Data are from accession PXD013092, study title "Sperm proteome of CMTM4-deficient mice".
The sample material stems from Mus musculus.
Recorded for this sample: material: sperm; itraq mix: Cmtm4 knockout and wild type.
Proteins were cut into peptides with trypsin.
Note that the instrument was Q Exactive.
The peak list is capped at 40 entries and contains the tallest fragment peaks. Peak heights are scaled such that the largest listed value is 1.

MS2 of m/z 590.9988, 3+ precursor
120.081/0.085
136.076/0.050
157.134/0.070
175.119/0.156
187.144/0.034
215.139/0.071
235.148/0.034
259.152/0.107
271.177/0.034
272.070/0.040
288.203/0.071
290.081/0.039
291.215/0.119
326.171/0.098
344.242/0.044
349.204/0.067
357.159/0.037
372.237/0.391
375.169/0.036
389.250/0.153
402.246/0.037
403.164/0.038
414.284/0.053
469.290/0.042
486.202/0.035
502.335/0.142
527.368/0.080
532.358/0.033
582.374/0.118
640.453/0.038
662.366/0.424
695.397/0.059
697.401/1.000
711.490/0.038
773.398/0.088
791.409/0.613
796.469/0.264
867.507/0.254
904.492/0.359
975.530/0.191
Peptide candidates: {"(itraq4)-NLPLDVAIEC(cam)LTLR": "near certain, 99%"}
Modifications: an iTRAQ 4-plex tag on the N-terminus and carbamidomethylation on C10; Chemical formula: C75[13C]3H135N20[15N]O23S; Theoretical neutral mass: 1769.9831 Da; Mass error: -4.8 ppm; Intensity explained: 86%; Bond coverage: 13 of 13; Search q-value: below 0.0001; Measured neutral mass: 1769.975 Da; Order not shown by the fragments: none
Peak annotations: 175.119 y1 | 187.144 internal-LT-CO | 215.139 internal-LT | 259.152 b1 | 271.177 y2-NH3 | 272.070 internal-EC(cam)-H2O | 288.203 y2 | 290.081 internal-EC(cam) | 326.171 internal-PLD | 344.242 a2 | 357.159 internal-C(cam)LT-H2O | 372.237 b2 | 375.169 internal-C(cam)LT | 389.250 y3 | 403.164 internal-IEC(cam) | 469.290 b3 | 502.335 y4 | 582.374 b4 | 662.366 y5 | 697.401 b5 | 773.398 y6-H2O | 791.409 y6 | 796.469 b6 | 867.507 b7 | 904.492 y7 | 975.530 y8